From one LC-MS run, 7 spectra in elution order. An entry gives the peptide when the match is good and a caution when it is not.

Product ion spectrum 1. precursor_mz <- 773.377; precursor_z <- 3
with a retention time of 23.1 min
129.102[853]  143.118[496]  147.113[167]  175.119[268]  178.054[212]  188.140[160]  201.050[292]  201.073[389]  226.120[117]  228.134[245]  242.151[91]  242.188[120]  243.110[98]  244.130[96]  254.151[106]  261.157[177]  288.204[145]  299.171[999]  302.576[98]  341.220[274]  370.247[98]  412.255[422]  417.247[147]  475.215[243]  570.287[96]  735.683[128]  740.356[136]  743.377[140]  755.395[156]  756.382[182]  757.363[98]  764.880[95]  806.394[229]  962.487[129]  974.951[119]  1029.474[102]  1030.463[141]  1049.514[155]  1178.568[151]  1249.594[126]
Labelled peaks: {"y1 +K": 147.113, "y2 +N": 261.157, "y7": 806.394, "y9 +GV": 962.487, "y10 +S": 1049.514, "y11 +E": 1178.568, "y12 +A": 1249.594, "b2 +LK": 242.188, "b3 +Q": 370.247, "b10²⁺": 570.287, "b14²⁺": 756.382, "y1-H2O": 129.102, "y2-NH3": 244.130, "y19-H2O²⁺": 1029.474}
Assignment: LKQHSDAC[Carbamidomethyl]KAESGVSEESLNK selected as M+1 (high, 99%)
Measured neutral mass: 2317.109 Da (M+1 peak)

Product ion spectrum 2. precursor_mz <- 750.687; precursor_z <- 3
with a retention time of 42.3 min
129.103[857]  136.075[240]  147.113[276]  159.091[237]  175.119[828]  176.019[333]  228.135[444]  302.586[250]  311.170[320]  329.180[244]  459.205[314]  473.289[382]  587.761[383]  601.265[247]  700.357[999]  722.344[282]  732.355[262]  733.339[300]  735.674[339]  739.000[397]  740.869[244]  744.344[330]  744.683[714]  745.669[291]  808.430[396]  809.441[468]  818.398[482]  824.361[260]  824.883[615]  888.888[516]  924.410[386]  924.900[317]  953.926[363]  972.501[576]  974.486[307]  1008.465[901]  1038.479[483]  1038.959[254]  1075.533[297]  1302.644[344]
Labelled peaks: {"y1 +R": 175.119, "y4 +AIN": 473.289, "y7 +SEE": 818.398, "y9 +GV": 974.486, "y10 +T": 1075.533, "y14²⁺": 824.883, "y16²⁺ +EE": 953.926, "b4": 601.265, "b6²⁺ +C[Carbamidomethyl]R": 459.205, "b8²⁺ +QE": 587.761, "b13²⁺": 824.361, "b14²⁺ +E": 888.888, "b15²⁺ +A": 924.410, "precursor-H2O³⁺": 744.344, "precursor-NH3³⁺": 744.683, "int IN": 228.135, "immonium W": 159.091}
Assignment: WREEC[Carbamidomethyl]RQETGVSEEAINR selected as M+1 (high, 99%)
Measured neutral mass: 2249.039 Da (M+1 peak)

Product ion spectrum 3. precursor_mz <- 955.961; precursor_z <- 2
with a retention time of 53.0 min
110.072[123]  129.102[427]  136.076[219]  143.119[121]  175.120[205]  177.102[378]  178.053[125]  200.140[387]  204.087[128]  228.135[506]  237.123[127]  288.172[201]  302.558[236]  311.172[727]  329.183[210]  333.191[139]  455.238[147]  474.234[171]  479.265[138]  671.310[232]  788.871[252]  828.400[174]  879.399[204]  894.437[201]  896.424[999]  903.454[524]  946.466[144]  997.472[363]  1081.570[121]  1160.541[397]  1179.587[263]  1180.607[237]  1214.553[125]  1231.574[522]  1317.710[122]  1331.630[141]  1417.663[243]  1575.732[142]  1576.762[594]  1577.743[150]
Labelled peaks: {"y4": 455.238, "y6 +SE": 671.310, "y8 +PQ": 896.424, "y9 +T": 997.472, "y10 +Y": 1160.541, "y11 +A": 1231.574, "y13 +SV": 1417.663, "b2 +NL": 228.135, "b3 +T": 329.183, "y1-H2O": 129.102, "y8-NH3": 879.399, "y11-NH3": 1214.553, "b3-H2O": 311.172, "b4-H2O": 474.234, "b8-H2O": 894.437, "a2": 200.140, "immonium H": 110.072, "immonium Y": 136.076}
Assignment: NLTYSVAYTPQSEGNHK selected as M+2 (high, 99%)
Protein match: Calponin-homology (CH) domain-containing protein (GEV33_006062, A0A8J6HDC3)
Measured neutral mass: 1909.907 Da (M+2 peak)

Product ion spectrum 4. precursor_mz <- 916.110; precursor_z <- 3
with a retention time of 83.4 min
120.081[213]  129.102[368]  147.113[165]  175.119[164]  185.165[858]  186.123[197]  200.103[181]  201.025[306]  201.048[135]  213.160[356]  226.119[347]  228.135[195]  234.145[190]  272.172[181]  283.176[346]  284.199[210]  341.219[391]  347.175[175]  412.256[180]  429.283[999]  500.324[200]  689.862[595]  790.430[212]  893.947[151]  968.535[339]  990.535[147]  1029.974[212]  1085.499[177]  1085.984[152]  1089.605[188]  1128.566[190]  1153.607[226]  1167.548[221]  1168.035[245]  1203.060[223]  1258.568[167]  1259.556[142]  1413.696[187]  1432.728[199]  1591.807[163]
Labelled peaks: {"y1 +K": 147.113, "y4 +PGK": 429.283, "y5 +A": 500.324, "y9": 968.535, "y10 +C[Carbamidomethyl]": 1128.566, "y13 +GEV": 1413.696, "y18²⁺": 1029.974, "y20²⁺ +FQ": 1167.548, "y21²⁺ +A": 1203.060, "b2 +LV": 213.160, "b3 +Q": 341.219, "b4 +A": 412.256, "y1-H2O": 129.102, "y19-NH3²⁺": 1085.499, "y22-NH3²⁺": 1258.568, "a2": 185.165, "int GK": 186.123, "int QA": 200.103, "int APG": 226.119, "int VQ": 228.135, "int PGK": 283.176, "int QAF": 347.175, "immonium F": 120.081}
Assignment: LVQAFQYTDEHGEVC[Carbamidomethyl]PANWAPGKK selected as M+1 (fairly high, 90%)
Protein match: thioredoxin-dependent peroxiredoxin (GEV33_009114, A0A8J6LHL4)
Measured neutral mass: 2745.308 Da (M+1 peak)

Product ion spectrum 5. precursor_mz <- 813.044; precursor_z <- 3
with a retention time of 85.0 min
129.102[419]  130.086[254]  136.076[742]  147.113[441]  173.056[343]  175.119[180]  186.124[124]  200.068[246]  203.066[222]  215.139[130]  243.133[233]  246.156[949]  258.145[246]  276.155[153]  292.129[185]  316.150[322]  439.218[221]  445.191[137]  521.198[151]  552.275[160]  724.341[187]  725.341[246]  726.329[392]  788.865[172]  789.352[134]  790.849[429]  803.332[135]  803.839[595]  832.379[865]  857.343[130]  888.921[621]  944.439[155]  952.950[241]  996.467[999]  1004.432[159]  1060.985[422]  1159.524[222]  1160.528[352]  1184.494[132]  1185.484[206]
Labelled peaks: {"y1 +R": 175.119, "y2 +A": 246.156, "y9²⁺": 552.275, "y12²⁺ +TQD": 724.341, "y13²⁺ +E": 788.865, "y14²⁺ +S": 832.379, "y15²⁺ +L": 888.921, "y16²⁺ +Q": 952.950, "y17²⁺ +S": 996.467, "y18²⁺ +E": 1060.985, "b2 +SD": 203.066, "b3 +L": 316.150, "b4 +E": 445.191, "y16-NH3²⁺": 944.439, "int LE-CO": 215.139, "int LE": 243.133}
Assignment: SDLESQLSETQDRLSQEEDAR selected as M+1 (high, 99%)
Protein match: Myosin heavy chain, muscle (GEV33_005107, A0A8J6HQ90)
Measured neutral mass: 2436.110 Da (M+1 peak)

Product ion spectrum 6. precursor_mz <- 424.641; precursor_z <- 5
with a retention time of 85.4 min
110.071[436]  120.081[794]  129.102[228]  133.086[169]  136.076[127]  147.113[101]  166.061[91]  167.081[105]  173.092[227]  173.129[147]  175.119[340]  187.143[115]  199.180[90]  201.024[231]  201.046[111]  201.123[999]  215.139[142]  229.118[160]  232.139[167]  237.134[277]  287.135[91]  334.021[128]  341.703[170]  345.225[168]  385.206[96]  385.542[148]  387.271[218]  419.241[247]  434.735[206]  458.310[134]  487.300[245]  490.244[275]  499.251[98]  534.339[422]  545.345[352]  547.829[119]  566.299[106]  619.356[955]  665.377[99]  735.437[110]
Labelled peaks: {"y1 +R": 175.119, "y2 +G": 232.139, "y3 +I": 345.225, "y4 +I": 458.310, "y5 +S": 545.345, "y6²⁺ +H": 341.703, "y8²⁺ +GE": 434.735, "y9²⁺ +E": 499.251, "b2 +VH": 237.134, "b5 +ITD": 566.299, "y6-NH3": 665.377, "y9-H2O²⁺": 490.244, "immonium H": 110.071}
Assignment: VHITDKLISLEGEHSIIGR selected as M+2 (high, 99%)
Protein match: Superoxide dismutase [Cu-Zn] (A0A076G467)
Measured neutral mass: 2118.169 Da (M+2 peak)

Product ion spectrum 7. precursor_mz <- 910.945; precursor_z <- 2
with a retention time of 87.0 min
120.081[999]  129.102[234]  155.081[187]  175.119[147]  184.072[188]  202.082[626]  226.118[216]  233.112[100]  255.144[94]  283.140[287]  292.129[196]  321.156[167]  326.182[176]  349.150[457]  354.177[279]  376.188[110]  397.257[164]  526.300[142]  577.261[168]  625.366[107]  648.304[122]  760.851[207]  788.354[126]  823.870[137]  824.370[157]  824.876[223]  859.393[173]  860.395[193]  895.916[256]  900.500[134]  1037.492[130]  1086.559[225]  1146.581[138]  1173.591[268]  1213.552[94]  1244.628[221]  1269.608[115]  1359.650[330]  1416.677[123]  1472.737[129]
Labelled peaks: {"y3 +HIK": 397.257, "y4 +E": 526.300, "y5 +V": 625.366, "y7 +FQ": 900.500, "y9 +GE": 1086.559, "y10 +S": 1173.591, "y11 +A": 1244.628, "y12 +D": 1359.650, "y13 +I": 1472.737, "b2 +[Carbamidomethyl]-SG": 202.082, "b3 +F": 349.150, "b5 +ID": 577.261, "b6 +A": 648.304, "y1-H2O": 129.102, "b2-H2O": 184.072, "a3": 321.156, "int FID": 376.188, "immonium F": 120.081}
Assignment: [Carbamidomethyl]-SGFIDASGEFQVEHIK (medium, 75%)
Measured neutral mass: 1819.875 Da

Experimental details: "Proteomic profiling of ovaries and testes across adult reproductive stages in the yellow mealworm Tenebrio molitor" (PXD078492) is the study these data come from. Sample: Tenebrio molitor. Gonad proteins digested to peptides; EASY-nLC 1200 with C18 trap and 15 cm analytical column, 120-min gradient, Q Exactive HF, data-dependent acquisition. The sample: material: ovary; time: 1 days post-eclosion. The digesting enzyme was trypsin. Instrument and fragmentation method: Q Exactive HF, HCD.